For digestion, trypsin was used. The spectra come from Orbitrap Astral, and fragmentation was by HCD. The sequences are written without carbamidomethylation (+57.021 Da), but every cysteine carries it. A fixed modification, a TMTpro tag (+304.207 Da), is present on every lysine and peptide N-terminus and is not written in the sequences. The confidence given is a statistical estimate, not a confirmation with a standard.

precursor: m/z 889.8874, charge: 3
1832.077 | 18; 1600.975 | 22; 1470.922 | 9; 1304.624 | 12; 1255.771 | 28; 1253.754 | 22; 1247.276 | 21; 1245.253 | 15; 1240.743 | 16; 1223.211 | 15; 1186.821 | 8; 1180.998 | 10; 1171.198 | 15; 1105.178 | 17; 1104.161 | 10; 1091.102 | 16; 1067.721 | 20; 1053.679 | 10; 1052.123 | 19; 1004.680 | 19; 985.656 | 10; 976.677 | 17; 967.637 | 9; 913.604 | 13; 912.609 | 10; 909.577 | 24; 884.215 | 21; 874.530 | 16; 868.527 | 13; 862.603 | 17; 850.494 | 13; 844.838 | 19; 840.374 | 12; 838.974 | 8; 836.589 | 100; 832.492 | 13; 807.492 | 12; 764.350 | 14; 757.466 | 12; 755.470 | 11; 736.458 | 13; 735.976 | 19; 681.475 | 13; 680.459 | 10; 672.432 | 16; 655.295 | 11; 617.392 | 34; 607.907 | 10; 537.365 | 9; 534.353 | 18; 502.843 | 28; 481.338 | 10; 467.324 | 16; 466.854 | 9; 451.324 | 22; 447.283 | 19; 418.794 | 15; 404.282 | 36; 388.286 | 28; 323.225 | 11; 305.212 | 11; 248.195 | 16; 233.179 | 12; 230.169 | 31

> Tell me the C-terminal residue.
The residue is lysine (K).

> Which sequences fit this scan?
VKPAPIEQEPSKK
Posterior probability: 0.99

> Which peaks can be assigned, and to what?
836.589 [b2], 404.282 [b1], 617.392 [int PSK], 502.843 [b4++], 1600.975 [b9], 451.324 [y1], 884.215 [prec-NH3+++], 1067.721 [y4], 1004.680 [b4], 534.353 [y4++], 1832.077 [y11], 976.677 [a4], 672.432 [b7++], 467.324 [b3++], 418.794 [b2++], 736.458 [b8++], 832.492 [y9++], 755.470 [y12+++], 305.212 [intact tag], 607.907 [b6++]